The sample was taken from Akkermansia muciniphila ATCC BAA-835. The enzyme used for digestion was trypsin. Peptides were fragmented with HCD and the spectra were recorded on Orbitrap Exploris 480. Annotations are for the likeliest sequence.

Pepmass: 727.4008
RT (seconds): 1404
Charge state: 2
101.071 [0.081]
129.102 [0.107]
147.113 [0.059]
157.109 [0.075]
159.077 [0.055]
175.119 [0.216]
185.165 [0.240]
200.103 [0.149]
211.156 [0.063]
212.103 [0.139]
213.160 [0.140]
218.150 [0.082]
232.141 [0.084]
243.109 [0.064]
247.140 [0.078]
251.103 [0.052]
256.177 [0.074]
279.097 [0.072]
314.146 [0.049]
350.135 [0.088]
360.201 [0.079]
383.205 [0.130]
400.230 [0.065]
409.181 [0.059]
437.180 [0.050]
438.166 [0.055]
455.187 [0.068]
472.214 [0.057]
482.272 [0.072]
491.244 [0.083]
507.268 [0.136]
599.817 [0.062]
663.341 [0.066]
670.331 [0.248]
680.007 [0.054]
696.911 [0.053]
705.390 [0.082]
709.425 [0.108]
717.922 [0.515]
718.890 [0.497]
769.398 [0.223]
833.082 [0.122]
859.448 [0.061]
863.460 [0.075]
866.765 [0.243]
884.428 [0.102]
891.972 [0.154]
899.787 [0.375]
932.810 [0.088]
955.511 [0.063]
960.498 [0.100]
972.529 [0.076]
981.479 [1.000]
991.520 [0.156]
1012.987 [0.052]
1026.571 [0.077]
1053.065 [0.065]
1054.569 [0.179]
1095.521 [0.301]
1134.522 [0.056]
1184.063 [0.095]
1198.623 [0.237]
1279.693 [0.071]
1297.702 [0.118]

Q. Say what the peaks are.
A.
mz,ion
175.119,y1
232.141,y2
400.230,y4
859.448,y8
972.529,y9
1198.623,y11
599.817,y11^2+
1297.702,y12
256.177,b2
482.272,b4
955.511,b8
1054.569,b9
1279.693,b12
157.109,y1-H2O
383.205,y4-NH3
1026.571,a9
718.890,parent-NH3^2+
101.071,imm(Q)

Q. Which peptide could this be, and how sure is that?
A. RVPEITMQVPAGR
Assignment confidence: very strong, 99%
Probable second peptide in the scan: GTAQNPDVYFQGR (2+), giving b2 159.077, y3 360.201, b5 472.214, y4 507.268, y5 670.331, y6 769.398, y7 884.428, y8 981.479, y9 1095.521